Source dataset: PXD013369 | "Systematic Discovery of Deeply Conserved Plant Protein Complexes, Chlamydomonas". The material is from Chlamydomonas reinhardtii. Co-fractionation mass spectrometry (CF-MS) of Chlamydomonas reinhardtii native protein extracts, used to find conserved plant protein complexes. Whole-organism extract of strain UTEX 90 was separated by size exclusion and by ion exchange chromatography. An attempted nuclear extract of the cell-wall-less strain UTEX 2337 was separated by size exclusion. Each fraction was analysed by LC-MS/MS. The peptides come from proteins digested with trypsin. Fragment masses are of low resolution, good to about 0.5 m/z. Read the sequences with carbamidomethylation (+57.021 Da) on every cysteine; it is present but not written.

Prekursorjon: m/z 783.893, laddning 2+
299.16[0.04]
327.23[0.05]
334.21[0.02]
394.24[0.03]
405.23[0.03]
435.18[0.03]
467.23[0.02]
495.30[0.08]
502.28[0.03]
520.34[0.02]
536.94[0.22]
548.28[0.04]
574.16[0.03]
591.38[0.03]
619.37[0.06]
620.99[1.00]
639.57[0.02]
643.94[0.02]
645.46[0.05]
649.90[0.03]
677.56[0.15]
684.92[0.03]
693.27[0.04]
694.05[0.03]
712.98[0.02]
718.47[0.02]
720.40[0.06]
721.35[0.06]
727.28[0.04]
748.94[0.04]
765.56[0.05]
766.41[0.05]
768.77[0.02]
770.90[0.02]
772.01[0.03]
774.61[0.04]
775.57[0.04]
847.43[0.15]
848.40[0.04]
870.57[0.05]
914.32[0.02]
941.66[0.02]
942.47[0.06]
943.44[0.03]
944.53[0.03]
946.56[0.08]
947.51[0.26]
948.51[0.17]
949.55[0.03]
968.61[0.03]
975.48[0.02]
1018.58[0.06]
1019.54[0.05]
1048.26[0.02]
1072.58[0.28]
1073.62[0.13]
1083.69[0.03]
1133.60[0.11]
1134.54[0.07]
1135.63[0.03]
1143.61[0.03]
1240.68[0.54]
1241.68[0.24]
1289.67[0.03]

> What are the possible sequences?
AAALPAPQPEPGYER
ID confidence: firm
Close rivals: -

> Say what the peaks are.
{"y11 2+": 620.99, "y11": 1240.68, "y9": 1072.58, "y11 isotope": 1241.68, "y9 2+": 536.94, "y7": 847.43, "y12 2+": 677.56, "y9 isotope": 1073.62, "b10": 946.56, "b6": 495.30, "b8": 720.40, "b4": 327.23, "a4": 299.16, "y7 isotope": 848.40, "y10": 1143.61, "y13 2+": 712.98, "y3": 467.23, "y8": 975.48}

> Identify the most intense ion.
The ion observed at m/z 620.99 is y11 2+. It represents the last 11 residues (PAPQPEPGYER), charge 2+.

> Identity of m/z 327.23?
m/z 327.23 is due to b4, that is, the first 4 residues (AAAL), charge 1+.

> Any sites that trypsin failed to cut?
No.